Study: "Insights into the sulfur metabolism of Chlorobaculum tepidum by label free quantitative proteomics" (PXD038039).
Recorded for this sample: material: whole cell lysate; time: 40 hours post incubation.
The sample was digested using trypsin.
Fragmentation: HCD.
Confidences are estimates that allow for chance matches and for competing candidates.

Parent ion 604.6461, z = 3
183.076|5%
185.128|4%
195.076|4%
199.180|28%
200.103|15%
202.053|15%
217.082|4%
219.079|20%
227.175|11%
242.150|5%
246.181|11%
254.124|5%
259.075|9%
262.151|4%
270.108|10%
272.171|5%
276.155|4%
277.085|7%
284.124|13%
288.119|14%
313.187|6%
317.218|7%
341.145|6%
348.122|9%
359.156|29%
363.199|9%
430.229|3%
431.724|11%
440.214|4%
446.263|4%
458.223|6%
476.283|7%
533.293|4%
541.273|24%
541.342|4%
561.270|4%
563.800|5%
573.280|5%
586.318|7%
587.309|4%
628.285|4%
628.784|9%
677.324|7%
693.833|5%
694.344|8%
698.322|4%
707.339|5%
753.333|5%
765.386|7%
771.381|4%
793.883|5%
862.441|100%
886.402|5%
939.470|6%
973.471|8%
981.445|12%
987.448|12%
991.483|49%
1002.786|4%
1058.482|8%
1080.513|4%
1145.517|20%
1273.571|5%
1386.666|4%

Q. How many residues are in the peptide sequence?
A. 16 residues.

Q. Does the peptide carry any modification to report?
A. No, none to report.

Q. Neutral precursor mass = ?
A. It comes to 1810.916 Da, via (m/z − 1.00728) × 3.

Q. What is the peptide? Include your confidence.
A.
#1 IIAQLQSATSTHEQER (99%)

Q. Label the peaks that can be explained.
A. {"199.180": "a2", "227.175": "b2", "561.270": "y4", "628.285": "y11-H2O^2+", "628.784": "y11-NH3^2+", "693.833": "y12^2+", "698.322": "y5", "886.402": "y7", "987.448": "y8", "1058.482": "y9", "1145.517": "y10", "1273.571": "y11", "1386.666": "y12"}

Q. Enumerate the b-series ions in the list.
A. b2.